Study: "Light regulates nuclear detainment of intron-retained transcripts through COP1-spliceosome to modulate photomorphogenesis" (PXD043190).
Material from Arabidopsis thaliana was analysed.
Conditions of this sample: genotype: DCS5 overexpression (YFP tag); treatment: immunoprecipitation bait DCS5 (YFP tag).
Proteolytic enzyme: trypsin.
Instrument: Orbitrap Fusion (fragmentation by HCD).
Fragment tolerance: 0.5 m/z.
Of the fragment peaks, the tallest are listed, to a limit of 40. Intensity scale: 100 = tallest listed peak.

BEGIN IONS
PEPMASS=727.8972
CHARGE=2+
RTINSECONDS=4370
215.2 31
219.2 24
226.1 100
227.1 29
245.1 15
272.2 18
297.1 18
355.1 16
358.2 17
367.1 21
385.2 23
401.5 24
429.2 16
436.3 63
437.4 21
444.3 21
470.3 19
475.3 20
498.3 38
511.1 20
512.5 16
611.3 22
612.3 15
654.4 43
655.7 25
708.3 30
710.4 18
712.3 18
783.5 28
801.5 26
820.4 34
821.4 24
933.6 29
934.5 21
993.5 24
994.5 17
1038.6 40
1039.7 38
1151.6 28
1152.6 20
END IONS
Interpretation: FAPQPIPESALLTA
Probability: 0.70
Lower-ranked matches: nothing close
Neutral mass: 1453.780 Da
Explained peaks: [(219.2, "b2"), (444.3, "b4"), (470.3, "y5-H2O"), (654.4, "b6"), (783.5, "y8-H2O"), (801.5, "y8"), (1038.6, "b10"), (1151.6, "b11"), (1152.6, "b11 iso1")]